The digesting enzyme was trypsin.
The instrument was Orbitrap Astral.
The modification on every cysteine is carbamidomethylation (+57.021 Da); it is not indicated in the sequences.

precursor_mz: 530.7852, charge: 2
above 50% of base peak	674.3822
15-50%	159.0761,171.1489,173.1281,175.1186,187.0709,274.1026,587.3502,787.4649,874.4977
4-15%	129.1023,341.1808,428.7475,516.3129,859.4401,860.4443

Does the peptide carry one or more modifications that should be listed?
None.

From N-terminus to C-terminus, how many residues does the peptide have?
Number of residues: 10.

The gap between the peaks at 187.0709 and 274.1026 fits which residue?
The gap equals 87.0317 and corresponds to serine (S), which has a residue mass of 87.0320.

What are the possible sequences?
ADSLSAELVR
Confidence: 0.99

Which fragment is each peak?
175.1186 y1 | 516.3129 y4 | 587.3502 y5 | 674.3822 y6 | 787.4649 y7 | 874.4977 y8 | 187.0709 b2 | 274.1026 b3 | 428.7475 y8-H2O++ | 159.0761 a2

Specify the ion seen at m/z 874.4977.
The identity of the m/z 874.4977 peak is y8: the last 8 residues (SLSAELVR), charge 1+.

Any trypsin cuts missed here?
Missed cleavages: none.

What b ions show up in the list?
b2 and b3.